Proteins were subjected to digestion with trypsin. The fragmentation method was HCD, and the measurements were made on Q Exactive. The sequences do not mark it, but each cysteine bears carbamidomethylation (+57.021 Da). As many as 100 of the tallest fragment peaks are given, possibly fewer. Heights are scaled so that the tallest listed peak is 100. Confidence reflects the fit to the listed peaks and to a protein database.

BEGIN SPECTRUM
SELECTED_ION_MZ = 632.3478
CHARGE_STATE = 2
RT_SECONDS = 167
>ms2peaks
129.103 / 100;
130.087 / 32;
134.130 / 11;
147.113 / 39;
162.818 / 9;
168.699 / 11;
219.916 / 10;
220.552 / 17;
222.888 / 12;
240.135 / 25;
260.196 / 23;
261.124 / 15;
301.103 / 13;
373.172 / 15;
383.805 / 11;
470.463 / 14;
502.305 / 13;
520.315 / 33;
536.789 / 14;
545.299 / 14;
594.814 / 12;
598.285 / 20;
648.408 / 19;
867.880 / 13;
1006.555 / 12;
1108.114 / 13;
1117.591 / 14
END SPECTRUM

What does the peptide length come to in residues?
A total of 10 residues.

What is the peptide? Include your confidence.
#1 KEDKDKPYIK (confidence 90%)

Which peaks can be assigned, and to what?
- 129.103: y1-H2O
- 130.087: y1-NH3
- 147.113: y1
- 240.135: b2-H2O
- 260.196: y2
- 261.124: internal-PY
- 373.172: b3
- 502.305: y4-H2O
- 520.315: y4
- 598.285: b5-H2O
- 648.408: y5
- 1006.555: y8
- 1117.591: b9

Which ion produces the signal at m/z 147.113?
That's y1 at m/z 147.113, in other words the last residue (K), charge 1+.

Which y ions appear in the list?
y1, y2, y4, y5 and y8.